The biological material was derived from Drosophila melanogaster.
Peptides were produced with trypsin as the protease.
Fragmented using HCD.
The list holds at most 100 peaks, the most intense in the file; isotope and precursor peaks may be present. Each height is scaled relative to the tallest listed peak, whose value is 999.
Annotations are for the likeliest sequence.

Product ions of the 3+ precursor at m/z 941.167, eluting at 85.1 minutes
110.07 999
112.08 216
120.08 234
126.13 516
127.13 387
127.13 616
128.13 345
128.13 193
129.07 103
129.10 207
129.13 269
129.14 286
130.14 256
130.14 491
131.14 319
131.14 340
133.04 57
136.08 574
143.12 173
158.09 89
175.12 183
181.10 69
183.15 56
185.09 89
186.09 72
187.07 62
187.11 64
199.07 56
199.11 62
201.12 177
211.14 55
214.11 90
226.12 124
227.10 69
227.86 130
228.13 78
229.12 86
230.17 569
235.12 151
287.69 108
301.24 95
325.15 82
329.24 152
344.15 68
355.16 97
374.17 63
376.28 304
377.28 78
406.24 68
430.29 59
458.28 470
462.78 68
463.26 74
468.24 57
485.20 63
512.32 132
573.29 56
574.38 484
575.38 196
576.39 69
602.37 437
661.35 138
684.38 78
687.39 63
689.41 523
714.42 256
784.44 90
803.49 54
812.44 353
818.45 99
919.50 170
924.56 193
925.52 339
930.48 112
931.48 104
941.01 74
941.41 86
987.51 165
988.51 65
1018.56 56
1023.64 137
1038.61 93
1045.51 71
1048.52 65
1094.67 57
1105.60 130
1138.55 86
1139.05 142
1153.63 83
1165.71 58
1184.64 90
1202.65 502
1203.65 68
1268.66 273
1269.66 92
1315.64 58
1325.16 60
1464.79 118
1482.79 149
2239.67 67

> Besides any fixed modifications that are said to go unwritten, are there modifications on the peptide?
The answer is yes: a TMT 6/10/11-plex tag on the N-terminus and a TMT 6/10/11-plex tag on K21.

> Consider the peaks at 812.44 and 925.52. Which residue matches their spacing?
Gap: 113.08 | Match: leucine or isoleucine (L/I) | Residue mass: 113.08

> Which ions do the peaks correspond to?
376.28 (y1), 602.37 (y3), 689.41 (y4), 818.45 (y5), 919.50 (y6), 1018.56 (y7), 1105.60 (y8), 1202.65 (y9), 329.24 (b1), 458.28 (b2), 684.38 (b4), 812.44 (b5), 925.52 (b6), 1038.61 (b7), 1153.63 (b8), 1268.66 (b9), 1482.79 (b11), 1184.64 (y9-H2O), 661.35 (y10-H2O++), 1464.79 (b11-H2O), 301.24 (a1), 430.29 (a2), 784.44 (a5), 185.09 (PS internal), 187.11 (SV internal), 199.11 (EP-CO internal), 201.12 (VT internal), 227.10 (EP internal), 229.12 (ID internal), 235.12 (HP internal), 344.15 (IDD internal), 355.16 (PEQ internal), 468.24 (PEQI internal), 110.07 (immonium H), 230.17 (tag ion), 126.13 (tag reporter), 127.13 (tag reporter), 127.13 (tag reporter), 128.13 (tag reporter), 128.13 (tag reporter), 129.13 (tag reporter), 129.14 (tag reporter), 130.14 (tag reporter), 130.14 (tag reporter), 131.14 (tag reporter), 131.14 (tag reporter), 377.28 (y1 isotope), 1203.65 (y9 isotope), 1269.66 (b9 isotope)

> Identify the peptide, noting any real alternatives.
[TMT6plex]-VEPEQIIDDLTHPSVTESPEK[TMT6plex]
Assignment confidence: 99%